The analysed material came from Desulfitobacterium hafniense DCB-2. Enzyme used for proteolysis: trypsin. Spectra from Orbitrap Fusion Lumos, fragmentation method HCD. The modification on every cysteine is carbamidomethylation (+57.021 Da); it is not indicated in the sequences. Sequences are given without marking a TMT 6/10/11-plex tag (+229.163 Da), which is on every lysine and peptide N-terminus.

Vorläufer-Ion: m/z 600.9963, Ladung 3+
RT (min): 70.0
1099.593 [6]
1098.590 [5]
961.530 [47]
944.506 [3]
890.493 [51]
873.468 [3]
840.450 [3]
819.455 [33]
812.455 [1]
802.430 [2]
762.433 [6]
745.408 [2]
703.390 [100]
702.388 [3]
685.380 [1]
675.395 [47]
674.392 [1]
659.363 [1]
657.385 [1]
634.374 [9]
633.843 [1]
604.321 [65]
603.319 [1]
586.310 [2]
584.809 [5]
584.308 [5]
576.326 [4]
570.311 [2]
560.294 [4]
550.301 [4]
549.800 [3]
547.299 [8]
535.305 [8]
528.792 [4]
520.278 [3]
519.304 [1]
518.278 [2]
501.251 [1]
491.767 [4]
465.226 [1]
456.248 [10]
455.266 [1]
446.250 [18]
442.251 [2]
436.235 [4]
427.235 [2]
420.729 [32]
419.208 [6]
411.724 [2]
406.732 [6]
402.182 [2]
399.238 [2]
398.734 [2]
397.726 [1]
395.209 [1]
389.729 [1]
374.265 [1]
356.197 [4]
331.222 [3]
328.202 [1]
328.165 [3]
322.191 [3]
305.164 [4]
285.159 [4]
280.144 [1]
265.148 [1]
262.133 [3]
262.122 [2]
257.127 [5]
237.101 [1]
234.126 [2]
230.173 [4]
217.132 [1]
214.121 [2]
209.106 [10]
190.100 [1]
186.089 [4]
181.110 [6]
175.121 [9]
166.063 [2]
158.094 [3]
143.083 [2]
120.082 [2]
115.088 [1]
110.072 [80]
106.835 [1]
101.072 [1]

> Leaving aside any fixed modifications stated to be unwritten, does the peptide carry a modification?
No, none to report.

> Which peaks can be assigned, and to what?
immonium Q at 101.072 | immonium H at 110.072 | int(AA-CO) at 115.088 | immonium F at 120.082 | int(AA) at 143.083 | y1-NH3 at 158.094 | y1 at 175.121 | int(HA-CO) at 181.110 | int(GQ) at 186.089 | int(HA) at 209.106 | int(VN) at 214.121 | tag ion at 230.173 | int(NF-CO) at 234.126 | int(AGQ) at 257.127 | int(NF) at 262.122 | int(HAA) at 280.144 | int(GQV) at 285.159 | y2-NH3 at 305.164 | y2 at 322.191 | int(AAGQ) at 328.165 | b1 at 331.222 | int(AGQV) at 356.197 | int(TGVH) at 395.209 | b6-H2O^2 at 411.724 | y3-NH3 at 419.208 | b6^2 at 420.729 | y3 at 436.235 | b2 at 446.250 | b7^2 at 456.248 | b8^2 at 491.767 | y4-NH3 at 518.278 | a3 at 519.304 | b9^2 at 520.278 | y4 at 535.305 | b3 at 547.299 | y10^2 at 549.800 | y10^2 13C at 550.301 | a4 at 576.326 | b10^2 at 584.308 | b10^2 13C at 584.809 | b4-H2O at 586.310 | b4 at 604.321 | b11^2 at 633.843 | y5 at 634.374 | a5 at 675.395 | b5-H2O at 685.380 | b5 at 703.390 | y6-NH3 at 745.408 | y6 at 762.433 | y7-NH3 at 802.430 | a6 at 812.455 | y7 at 819.455 | b6 at 840.450 | y8-NH3 at 873.468 | y8 at 890.493 | y9-NH3 at 944.506 | y9 at 961.530 | y10 at 1098.590 | y10 13C at 1099.593

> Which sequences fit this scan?
TDTGVHAAGQVVNFR
Conf.: very high